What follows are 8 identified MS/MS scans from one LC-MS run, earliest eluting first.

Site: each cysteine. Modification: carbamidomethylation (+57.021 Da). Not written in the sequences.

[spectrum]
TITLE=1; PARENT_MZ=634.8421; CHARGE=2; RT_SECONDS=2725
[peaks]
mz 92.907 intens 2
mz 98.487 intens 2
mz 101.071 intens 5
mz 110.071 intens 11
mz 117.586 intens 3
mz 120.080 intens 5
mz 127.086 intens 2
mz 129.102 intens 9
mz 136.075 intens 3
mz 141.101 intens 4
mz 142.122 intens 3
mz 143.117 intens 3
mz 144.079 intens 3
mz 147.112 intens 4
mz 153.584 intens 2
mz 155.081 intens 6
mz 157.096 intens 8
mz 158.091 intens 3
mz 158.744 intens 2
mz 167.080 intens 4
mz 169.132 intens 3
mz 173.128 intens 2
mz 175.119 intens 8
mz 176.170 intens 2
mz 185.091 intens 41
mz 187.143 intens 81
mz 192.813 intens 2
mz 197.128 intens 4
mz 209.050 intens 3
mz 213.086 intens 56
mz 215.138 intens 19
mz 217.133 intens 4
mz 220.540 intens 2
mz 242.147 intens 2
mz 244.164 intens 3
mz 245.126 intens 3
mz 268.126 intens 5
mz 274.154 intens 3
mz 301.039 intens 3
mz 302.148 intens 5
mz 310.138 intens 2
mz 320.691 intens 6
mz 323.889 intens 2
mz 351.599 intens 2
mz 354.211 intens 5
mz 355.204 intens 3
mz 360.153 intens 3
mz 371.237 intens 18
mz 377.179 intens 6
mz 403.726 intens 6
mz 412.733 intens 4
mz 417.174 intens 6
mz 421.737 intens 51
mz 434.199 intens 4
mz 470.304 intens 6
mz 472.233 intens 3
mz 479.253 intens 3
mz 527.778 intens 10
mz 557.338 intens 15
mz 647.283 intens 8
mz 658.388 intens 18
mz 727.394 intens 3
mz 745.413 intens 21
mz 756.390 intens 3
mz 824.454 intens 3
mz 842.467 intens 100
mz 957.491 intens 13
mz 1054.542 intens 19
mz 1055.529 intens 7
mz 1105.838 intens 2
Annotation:
ion	m/z
y1+	175.119
y3+	371.237
y4+	470.304
y5+	557.338
y6+	658.388
y7+	745.413
y8+	842.467
y8++	421.737
y9+	957.491
y9++	479.253
y10+	1054.542
y10++	527.778
b2+	215.138
y1-NH3+	158.091
y3-NH3+	354.211
y6-H2O++	320.691
y7-H2O+	727.394
y8-H2O+	824.454
y8-H2O++	412.733
b2-H2O+	197.128
a2+	187.143
int PS-CO	157.096
int PS-H2O	167.080
int PS	185.091
int PD	213.086
int PDP	310.138
Peptide candidates: {"TLPDPSTSVPVR": 0.99}
Mods: none
Calculated monoisotopic mass: 1267.6772 Da
Precursor mass error: -6.0 ppm
Bonds covered: 9 of 11
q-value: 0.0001
Order taken from the database: T1-L2, P10-V11

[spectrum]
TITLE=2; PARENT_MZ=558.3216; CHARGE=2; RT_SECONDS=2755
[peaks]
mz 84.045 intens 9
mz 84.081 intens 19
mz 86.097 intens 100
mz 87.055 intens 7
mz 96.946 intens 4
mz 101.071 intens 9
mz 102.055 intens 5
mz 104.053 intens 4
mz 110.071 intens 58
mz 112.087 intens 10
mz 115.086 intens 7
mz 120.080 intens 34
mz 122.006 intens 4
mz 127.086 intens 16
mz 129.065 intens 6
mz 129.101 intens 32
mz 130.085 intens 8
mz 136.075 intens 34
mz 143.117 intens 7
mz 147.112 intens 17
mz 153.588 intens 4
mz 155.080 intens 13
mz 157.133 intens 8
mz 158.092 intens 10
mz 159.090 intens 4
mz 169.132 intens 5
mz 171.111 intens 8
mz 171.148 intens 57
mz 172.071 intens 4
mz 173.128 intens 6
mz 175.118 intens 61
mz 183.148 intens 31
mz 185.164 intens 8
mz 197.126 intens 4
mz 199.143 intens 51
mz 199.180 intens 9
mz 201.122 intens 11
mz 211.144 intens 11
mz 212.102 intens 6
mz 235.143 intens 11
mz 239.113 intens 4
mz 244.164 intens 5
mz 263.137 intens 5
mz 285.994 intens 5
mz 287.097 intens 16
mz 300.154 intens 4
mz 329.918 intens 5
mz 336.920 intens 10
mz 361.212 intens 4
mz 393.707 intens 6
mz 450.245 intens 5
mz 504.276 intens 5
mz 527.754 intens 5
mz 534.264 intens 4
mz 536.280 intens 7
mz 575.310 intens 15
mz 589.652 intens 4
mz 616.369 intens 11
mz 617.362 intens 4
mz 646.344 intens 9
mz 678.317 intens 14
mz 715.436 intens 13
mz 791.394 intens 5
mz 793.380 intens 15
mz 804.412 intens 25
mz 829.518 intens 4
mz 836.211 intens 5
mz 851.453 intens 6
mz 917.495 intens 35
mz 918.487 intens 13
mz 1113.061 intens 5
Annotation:
ion	m/z
y1+	175.118
y4+	504.276
y5+	575.310
y6+	646.344
y8+	804.412
y9+	917.495
b2+	199.143
y1-NH3+	158.092
y8-H2O++	393.707
y9-H2O++	450.245
a2+	171.148
imm L/I	86.097
imm R-NH3	112.087
Peptide candidates: {"VVLGTAALTDR": 0.99}
Mods: none
Calculated monoisotopic mass: 1114.6346 Da
Precursor mass error: -5.4 ppm
Bonds covered: 6 of 10
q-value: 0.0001
Order taken from the database: G4-T5, L8-D10

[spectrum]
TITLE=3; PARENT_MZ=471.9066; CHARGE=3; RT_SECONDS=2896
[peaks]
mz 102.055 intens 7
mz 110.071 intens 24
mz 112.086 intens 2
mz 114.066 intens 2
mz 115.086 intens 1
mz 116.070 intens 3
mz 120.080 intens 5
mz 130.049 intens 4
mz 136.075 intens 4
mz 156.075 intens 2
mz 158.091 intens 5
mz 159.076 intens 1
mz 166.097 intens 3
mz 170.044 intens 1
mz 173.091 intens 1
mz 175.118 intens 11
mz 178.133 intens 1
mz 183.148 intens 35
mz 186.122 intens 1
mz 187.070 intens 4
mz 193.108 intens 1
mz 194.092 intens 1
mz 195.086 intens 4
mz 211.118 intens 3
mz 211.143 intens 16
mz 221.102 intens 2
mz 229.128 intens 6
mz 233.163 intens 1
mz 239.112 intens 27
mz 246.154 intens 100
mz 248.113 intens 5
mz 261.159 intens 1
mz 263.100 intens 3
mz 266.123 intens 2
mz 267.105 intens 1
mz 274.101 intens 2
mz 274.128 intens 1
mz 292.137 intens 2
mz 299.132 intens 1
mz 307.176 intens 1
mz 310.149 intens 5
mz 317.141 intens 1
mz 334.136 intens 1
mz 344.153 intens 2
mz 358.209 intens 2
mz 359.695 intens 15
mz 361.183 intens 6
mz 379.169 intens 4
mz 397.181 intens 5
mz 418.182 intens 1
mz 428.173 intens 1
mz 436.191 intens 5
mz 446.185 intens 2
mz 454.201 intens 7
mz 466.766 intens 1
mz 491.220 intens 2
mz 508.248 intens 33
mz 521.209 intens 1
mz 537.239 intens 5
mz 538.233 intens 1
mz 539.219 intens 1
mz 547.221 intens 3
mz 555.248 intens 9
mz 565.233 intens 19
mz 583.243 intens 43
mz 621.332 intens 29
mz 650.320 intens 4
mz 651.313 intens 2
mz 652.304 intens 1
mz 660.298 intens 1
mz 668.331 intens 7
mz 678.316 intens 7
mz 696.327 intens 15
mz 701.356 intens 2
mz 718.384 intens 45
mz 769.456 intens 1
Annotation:
ion	m/z
y1+	175.118
y2+	246.154
y3+	361.183
y4+	508.248
y5+	621.332
y6+	718.384
y6++	359.695
b2+	239.112
b3+	310.149
b4+	397.181
b5+	454.201
b6+	583.243
b7+	696.327
y1-NH3+	158.091
y2-NH3+	229.128
y3-NH3+	344.153
y4-NH3+	491.220
y6-NH3+	701.356
b2-H2O+	221.102
b3-H2O+	292.137
b4-H2O+	379.169
b5-H2O+	436.191
b6-H2O+	565.233
b7-H2O+	678.316
a2+	211.118
a6+	555.248
a7+	668.331
int AS	159.076
int TA	173.091
int LP-CO	183.148
int GE	187.070
int LP	211.143
int LF-CO	233.163
int LF	261.159
int FD	263.100
int SGE	274.101
int TASG	317.141
int FDA	334.136
int PLF	358.209
imm E	102.055
imm H	110.071
imm R-NH3	112.086
imm F	120.080
Peptide candidates: {"HTASGELPLFDAR": 0.99}
Mods: none
Calculated monoisotopic mass: 1412.7048 Da
Precursor mass error: -4.8 ppm
Bonds covered: 11 of 12
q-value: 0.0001
Order taken from the database: H1-T2

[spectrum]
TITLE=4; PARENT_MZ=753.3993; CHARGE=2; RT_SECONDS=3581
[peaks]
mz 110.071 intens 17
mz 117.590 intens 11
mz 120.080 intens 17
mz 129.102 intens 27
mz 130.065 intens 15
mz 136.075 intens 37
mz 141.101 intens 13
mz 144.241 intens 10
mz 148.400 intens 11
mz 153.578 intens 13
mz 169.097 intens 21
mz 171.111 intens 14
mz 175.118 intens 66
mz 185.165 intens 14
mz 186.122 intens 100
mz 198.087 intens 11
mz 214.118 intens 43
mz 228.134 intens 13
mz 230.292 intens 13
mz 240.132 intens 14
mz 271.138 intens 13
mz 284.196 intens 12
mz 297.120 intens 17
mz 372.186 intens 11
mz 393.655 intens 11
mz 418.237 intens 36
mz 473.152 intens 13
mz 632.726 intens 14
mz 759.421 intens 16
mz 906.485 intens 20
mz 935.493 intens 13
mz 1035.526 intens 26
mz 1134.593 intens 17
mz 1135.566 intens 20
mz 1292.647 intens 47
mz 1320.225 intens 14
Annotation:
ion	m/z
y1+	175.118
y3+	418.237
y6+	759.421
y7+	906.485
y8+	1035.526
y9+	1134.593
b2+	214.118
b3+	271.138
b4+	372.186
a2+	186.122
imm F	120.080
Peptide candidates: {"NVGTVEFLLDKDR": 0.99}
Mods: none
Calculated monoisotopic mass: 1504.7886 Da
Precursor mass error: -3.0 ppm
Bonds covered: 8 of 12
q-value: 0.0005
Order taken from the database: N1-V2, L8-D10, K11-D12

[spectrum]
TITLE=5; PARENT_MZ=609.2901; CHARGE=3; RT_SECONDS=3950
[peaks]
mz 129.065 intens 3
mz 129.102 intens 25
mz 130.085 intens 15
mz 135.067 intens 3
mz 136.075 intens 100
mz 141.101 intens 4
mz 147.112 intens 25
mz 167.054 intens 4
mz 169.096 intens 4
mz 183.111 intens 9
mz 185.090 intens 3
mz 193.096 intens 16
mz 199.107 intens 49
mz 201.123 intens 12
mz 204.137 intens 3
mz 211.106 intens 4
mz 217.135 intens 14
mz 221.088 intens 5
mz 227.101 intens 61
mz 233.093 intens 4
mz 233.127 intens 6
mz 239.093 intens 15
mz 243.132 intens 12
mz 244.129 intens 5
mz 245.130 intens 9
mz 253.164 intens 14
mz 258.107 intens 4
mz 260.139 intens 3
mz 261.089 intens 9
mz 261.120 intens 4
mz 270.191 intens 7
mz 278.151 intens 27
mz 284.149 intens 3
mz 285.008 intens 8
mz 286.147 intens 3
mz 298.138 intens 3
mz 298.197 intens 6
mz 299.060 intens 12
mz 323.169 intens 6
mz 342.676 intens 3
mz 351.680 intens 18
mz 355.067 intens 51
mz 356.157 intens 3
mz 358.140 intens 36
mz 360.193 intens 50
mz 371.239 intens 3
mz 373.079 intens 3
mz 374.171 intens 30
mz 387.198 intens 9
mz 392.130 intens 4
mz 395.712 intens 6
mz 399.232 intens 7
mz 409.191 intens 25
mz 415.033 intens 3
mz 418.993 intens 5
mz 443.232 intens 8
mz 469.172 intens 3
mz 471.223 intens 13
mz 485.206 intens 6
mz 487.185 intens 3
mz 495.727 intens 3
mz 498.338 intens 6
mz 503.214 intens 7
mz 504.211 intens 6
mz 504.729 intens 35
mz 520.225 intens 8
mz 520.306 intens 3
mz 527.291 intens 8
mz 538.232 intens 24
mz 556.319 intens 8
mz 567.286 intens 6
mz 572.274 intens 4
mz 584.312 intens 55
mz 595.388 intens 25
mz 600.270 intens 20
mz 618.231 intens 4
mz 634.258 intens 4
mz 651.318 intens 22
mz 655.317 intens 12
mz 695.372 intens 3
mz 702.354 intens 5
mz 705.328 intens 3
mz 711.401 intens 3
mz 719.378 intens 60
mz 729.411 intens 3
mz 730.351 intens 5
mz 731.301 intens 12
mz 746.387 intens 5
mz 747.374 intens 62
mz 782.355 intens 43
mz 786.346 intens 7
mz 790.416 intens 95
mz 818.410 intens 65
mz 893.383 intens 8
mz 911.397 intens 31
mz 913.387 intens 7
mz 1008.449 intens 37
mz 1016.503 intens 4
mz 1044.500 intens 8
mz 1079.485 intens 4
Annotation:
ion	m/z
y1+	147.112
y2+	278.151
y3+	409.191
y4+	538.232
y5+	651.318
y6+	782.355
y7+	911.397
y8+	1008.449
y8++	504.729
y9+	1079.485
b2+	270.191
b3+	399.232
b4+	527.291
b5+	584.312
b6+	747.374
b7+	818.410
b9+	1044.500
y1-H2O+	129.102
y1-NH3+	130.085
y2-H2O+	260.139
y4-H2O+	520.225
y7-H2O+	893.383
y8-H2O++	495.727
b2-NH3+	253.164
b5-NH3+	567.286
b5-NH3++	284.149
b6-NH3+	730.351
a3+	371.239
a5+	556.319
a6+	719.378
a7+	790.416
a9+	1016.503
int AP-CO	141.101
int AP	169.096
int PE-CO	199.107
int MI-CO	217.135
int PE	227.101
int EM-CO	233.093
int IE	243.132
int MI	245.130
int EQ	258.107
int EM	261.089
int RE	286.147
int APE	298.138
int PEM	358.140
int EMI	374.171
int EMM	392.130
int PEMI	471.223
int EMIE	503.214
int PEMIE	600.270
int PEMIEM	731.301
imm Y	136.075
Peptide candidates: {"LREQGYAPEMIEMMK": 0.99}
Mods: none
Calculated monoisotopic mass: 1824.8572 Da
Precursor mass error: -4.8 ppm
Bonds covered: 13 of 14
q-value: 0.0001
Order taken from the database: L1-R2

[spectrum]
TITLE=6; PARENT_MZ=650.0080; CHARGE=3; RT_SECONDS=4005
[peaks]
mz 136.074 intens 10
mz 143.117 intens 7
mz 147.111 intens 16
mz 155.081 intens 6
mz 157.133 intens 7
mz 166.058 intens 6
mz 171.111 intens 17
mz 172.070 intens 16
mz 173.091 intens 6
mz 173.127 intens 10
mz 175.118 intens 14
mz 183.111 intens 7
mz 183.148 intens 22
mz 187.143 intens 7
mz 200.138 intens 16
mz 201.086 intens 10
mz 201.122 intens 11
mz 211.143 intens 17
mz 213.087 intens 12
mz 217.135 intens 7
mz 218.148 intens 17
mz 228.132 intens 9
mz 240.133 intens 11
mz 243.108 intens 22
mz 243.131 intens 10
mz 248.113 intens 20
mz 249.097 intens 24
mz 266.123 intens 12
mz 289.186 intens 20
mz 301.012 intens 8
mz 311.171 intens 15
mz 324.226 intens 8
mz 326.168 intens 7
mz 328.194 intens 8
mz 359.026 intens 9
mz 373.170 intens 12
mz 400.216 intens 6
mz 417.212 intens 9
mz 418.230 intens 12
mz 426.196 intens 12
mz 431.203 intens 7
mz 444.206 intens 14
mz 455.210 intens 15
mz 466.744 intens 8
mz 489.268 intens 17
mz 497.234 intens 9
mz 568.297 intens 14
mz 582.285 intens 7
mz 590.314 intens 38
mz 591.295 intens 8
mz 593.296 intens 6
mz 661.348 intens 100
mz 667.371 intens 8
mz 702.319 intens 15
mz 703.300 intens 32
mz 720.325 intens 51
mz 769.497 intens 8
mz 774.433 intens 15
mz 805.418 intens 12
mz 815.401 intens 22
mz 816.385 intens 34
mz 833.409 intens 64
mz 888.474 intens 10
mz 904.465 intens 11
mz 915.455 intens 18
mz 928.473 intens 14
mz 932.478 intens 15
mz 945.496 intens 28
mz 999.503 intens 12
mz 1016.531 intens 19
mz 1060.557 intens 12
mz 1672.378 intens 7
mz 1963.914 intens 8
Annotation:
ion	m/z
y1+	147.111
y2+	218.148
y3+	289.186
y4+	418.230
y5+	489.268
y6+	590.314
y7+	661.348
y8+	774.433
y9+	888.474
y10+	945.496
y11+	1016.531
b2+	266.123
b5+	591.295
b6+	720.325
b7+	833.409
b7++	417.212
b8+	932.478
b8++	466.744
y2-H2O+	200.138
y2-NH3+	201.122
y4-H2O+	400.216
y10-NH3+	928.473
y11-NH3+	999.503
b2-H2O+	248.113
b2-NH3+	249.097
b6-H2O+	702.319
b6-NH3+	703.300
b7-H2O+	815.401
b7-NH3+	816.385
b8-NH3+	915.455
a7+	805.418
int VA-CO	143.117
int AT-H2O	155.081
int VA	171.111
int GN	172.070
int AT	173.091
int AE	201.086
int PD	213.087
int NI	228.132
int AGN	243.108
int LE	243.131
int PDL	326.168
int ATAE	373.170
int PDLE	455.210
int PDLEL	568.297
Peptide candidates: {"QHPDLELVAGNIATAEAAK": 0.99}
Mods: none
Calculated monoisotopic mass: 1947.0062 Da
Precursor mass error: -2.0 ppm
Bonds covered: 15 of 18
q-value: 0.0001
Order taken from the database: Q1-H2, P3-L5

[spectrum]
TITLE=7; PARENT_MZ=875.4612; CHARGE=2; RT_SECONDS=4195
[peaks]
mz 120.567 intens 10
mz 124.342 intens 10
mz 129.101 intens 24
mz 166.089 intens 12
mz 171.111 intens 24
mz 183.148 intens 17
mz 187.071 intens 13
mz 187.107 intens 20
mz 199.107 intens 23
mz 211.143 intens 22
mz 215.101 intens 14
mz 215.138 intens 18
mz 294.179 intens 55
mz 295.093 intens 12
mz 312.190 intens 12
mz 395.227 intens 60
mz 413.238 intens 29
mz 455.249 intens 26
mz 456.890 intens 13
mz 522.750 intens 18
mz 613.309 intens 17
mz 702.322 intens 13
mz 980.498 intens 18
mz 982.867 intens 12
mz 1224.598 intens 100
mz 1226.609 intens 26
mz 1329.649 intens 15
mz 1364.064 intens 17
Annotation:
ion	m/z
y10+	1224.598
b2+	199.107
b3+	312.190
b4+	413.238
b3-H2O+	294.179
b4-H2O+	395.227
a2+	171.111
int PL-CO	183.148
int PL	211.143
int LT	215.138
Peptide candidates: {"TPLTIPPVEQPLECR": 0.90}
Mods: only the fixed ones
Calculated monoisotopic mass: 1748.9131 Da
Precursor mass error: -3.0 ppm
Bonds covered: 4 of 14
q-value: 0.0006
Order taken from the database: T1-P2, P6-R15

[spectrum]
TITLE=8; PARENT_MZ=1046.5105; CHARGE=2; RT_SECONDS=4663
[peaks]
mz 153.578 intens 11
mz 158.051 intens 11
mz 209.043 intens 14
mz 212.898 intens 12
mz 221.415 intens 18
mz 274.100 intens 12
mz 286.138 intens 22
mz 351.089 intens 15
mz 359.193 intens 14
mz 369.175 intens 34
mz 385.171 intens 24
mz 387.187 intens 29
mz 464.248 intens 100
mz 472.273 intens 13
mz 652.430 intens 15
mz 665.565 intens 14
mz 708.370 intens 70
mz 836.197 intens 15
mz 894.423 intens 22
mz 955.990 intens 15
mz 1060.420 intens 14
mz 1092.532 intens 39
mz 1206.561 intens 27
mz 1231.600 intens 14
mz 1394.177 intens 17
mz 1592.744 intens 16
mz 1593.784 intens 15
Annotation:
ion	m/z
y4+	464.248
y6+	708.370
y8+	894.423
y10+	1092.532
y11+	1206.561
y15+	1592.744
b3+	286.138
b4+	387.187
b4-H2O+	369.175
a4+	359.193
int GDT	274.100
int PTGE	385.171
Peptide candidates: {"IGDTITDAVNPTGEPFPGYK": 0.90}
Mods: none
Calculated monoisotopic mass: 2091.0161 Da
Precursor mass error: -4.6 ppm
Bonds covered: 8 of 19
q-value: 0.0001
Order taken from the database: I1-D3, T6-V9, P11-T12, G13-E14, P15-F16, P17-K20

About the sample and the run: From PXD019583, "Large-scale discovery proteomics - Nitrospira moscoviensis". Organism of origin: Nitrospira moscoviensis. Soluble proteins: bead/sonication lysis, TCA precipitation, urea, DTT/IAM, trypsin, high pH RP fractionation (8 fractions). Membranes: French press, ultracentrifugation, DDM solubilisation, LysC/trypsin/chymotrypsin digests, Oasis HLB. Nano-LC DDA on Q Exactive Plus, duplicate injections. Sample details: run type: fraction series; strain: M-1; genome: NZ_CP011801.1; material: cells; medium: NOB mineral salts medium with nitrite; setting: membrane bioreactor, steady state; extract: soluble protein fraction, high pH reversed-phase fractionated; fraction: high pH fraction 4. Digestion was done with trypsin.